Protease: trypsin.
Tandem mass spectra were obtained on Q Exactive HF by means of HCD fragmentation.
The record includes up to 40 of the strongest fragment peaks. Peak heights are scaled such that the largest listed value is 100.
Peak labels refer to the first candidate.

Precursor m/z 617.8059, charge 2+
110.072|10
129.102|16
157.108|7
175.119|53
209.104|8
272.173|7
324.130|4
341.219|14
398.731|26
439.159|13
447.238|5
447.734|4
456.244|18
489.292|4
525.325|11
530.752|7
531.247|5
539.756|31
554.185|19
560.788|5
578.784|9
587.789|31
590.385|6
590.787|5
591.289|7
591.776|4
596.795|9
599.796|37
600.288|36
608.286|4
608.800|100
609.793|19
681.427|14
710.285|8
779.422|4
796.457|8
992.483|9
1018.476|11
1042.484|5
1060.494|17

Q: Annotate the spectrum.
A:
ion	m/z
y1	175.119
y4	525.325
y5	681.427
y5^2	341.219
y6	796.457
y6^2	398.731
y7^2	456.244
b2	209.104
b3	324.130
b4	439.159
b5	554.185
b6	710.285
b9	1060.494
b9^2	530.752
y1-H2O	157.108
y6-NH3	779.422
y7-H2O^2	447.238
y7-NH3^2	447.734
b9-H2O	1042.484
parent-H2O^2	608.800
immonium H	110.072

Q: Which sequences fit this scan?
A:
  HADDDRPPRR (firm)